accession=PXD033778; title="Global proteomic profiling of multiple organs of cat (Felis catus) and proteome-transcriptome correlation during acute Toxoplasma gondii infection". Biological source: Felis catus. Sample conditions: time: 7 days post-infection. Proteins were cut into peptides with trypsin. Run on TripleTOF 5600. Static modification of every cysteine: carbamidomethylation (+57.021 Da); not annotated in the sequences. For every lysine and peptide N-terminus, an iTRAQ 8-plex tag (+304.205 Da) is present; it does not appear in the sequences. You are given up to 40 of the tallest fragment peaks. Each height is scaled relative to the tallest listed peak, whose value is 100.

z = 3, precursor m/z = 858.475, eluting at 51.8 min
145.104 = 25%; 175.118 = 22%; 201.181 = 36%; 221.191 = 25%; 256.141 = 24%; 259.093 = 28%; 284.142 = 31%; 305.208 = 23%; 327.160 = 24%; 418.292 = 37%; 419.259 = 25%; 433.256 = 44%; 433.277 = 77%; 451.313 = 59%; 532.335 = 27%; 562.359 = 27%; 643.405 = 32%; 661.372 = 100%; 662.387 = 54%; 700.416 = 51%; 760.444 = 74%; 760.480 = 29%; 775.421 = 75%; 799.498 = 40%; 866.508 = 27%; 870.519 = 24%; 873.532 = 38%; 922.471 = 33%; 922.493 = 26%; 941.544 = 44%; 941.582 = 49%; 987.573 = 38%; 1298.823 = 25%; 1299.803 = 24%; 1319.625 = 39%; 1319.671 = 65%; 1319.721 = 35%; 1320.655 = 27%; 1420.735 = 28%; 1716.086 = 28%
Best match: QPLGVAAVITPWNFPSAMITR - 99%
Chemical formula: C112[13C]7H189N30[15N]O30S; Theoretical neutral mass: 2572.4143 Da; Share of listed intensity explained: 31%; Cleavages seen: 10 of 20; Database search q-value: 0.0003; Source protein: Succinate-semialdehyde dehydrogenase (ALDH5A1, A0ABI7ZDB1); Location: 181-201; Protein's organism: Felis catus; Residues whose order the peaks leave open: P2-L3, V8-T10, P11-N13, P15-T20
Fragment annotation: 175.118 -> y1, 433.277 -> b1, 643.405 -> b3, 700.416 -> b4, 775.421 -> y7, 799.498 -> b5, 870.519 -> b6, 922.471 -> y8, 941.582 -> b7, 1319.671 -> y11